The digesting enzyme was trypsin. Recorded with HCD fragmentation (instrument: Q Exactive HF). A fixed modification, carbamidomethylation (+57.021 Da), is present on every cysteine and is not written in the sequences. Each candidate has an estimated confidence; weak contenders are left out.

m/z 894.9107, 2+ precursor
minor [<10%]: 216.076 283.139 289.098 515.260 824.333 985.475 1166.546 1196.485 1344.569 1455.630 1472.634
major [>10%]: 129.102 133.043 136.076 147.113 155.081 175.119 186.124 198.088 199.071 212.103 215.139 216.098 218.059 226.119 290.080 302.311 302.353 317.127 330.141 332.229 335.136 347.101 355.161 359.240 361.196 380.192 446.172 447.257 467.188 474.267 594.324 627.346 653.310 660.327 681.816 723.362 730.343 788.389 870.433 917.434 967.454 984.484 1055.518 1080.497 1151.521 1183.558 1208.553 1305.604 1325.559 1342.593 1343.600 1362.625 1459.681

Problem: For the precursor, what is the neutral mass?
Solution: 1787.807 Da. Working: subtract the proton mass 1.00728 from the m/z, then multiply by 2.

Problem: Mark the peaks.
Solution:
136.076 immonium Y
155.081 int. PG
175.119 y1
198.088 b2-H2O
199.071 b2-NH3
212.103 int. NP
216.098 b2
226.119 int. PGA
283.139 int. GPGA
330.141 b3
359.240 y3
380.192 int. PGPGA
467.188 b5-NH3
474.267 y4
653.310 y12++
660.327 y6
681.816 y13++
730.343 y14++
788.389 y7
917.434 y8
1080.497 y9
1208.553 y11
1305.604 y12
1362.625 y13
1459.681 y14

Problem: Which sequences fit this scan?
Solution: NTNPGPGAYEQGEDAIR
Est. probability: 0.99
Further peaks fit a co-eluting peptide: VGCECQANFEFDGKK, charge 2, m/z 894.89; its peaks: y1 147.113, b3 317.127, y3 332.229, b4 446.172, y4 447.257, y5 594.324, y6 723.362, y7 870.433, y8 984.484, y9 1055.518, y11 1343.600